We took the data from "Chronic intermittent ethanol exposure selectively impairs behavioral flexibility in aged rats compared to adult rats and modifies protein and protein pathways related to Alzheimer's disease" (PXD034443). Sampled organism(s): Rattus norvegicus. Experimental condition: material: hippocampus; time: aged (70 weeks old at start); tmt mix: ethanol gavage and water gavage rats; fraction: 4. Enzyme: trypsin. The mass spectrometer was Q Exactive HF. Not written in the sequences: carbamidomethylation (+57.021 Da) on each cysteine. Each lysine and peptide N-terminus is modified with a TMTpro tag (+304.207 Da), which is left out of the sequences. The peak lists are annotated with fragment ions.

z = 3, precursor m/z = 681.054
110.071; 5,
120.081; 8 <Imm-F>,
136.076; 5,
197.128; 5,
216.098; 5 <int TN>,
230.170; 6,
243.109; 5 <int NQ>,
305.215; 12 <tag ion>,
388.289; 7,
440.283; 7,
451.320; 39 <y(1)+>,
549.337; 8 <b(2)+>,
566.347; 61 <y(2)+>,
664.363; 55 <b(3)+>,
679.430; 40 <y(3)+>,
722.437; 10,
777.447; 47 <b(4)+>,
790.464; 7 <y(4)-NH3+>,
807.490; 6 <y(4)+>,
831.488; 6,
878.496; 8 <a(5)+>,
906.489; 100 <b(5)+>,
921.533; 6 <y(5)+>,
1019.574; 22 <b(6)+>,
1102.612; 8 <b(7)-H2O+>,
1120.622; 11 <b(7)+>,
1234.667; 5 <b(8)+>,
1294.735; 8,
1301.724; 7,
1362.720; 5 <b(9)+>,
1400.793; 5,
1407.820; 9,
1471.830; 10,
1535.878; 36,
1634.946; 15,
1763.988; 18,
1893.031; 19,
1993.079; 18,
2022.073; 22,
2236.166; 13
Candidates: {"PFDLELTNQLDK": "99%"}
Chemical formula: C80[13C]14H151N17[15N]4O28
Theoretical neutral mass: 2040.1389 Da
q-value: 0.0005